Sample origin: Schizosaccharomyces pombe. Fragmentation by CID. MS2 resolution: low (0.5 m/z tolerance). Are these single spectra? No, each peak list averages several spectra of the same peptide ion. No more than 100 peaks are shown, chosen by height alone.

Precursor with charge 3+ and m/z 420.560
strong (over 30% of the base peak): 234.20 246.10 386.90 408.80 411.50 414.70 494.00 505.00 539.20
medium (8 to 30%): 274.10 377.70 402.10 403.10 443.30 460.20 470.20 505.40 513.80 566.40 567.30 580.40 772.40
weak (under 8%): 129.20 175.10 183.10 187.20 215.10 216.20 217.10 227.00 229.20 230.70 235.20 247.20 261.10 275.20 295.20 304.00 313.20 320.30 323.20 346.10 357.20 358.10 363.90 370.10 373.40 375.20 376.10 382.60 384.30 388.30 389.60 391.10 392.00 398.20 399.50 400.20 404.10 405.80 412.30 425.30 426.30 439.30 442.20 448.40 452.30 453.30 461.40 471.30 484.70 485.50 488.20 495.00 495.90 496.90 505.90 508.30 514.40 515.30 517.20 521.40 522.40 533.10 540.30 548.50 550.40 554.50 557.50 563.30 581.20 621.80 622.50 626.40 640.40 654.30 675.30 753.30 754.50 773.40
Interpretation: C[+57.0215]LTIPSKPESK [99%]
Modified residues: carbamidomethylation on C1
Explained intensity: 46%
Bonds covered: 6 of 10
From protein: Uncharacterized CDP-alcohol phosphatidyltransferase class-I family protein C22A12.10 (SPAC22A12.10, O13901)
Species: Schizosaccharomyces pombe
Order taken from the database: C1-L2, S6-K7, P8-E9, S10-K11
Annotation:
- 386.90: y(7)^2
- 494.00: y(9)^2
- 414.70: p-H2O^3
- 234.20: y(2)
- 505.00: b(9)-H2O^2
- 246.10: a(2)
- 513.80: b(9)^2
- 470.20: b(4)-H2O
- 772.40: y(7)
- 460.20: y(4)
- 274.10: b(2)
- 377.70: y(7)-H2O^2
- 443.30: y(8)^2
- 471.30: b(4)-H2O 13C
- 375.20: b(3)
- 773.40: y(7) 13C
- 488.20: b(4)
- 675.30: y(6)
- 461.40: y(4) 13C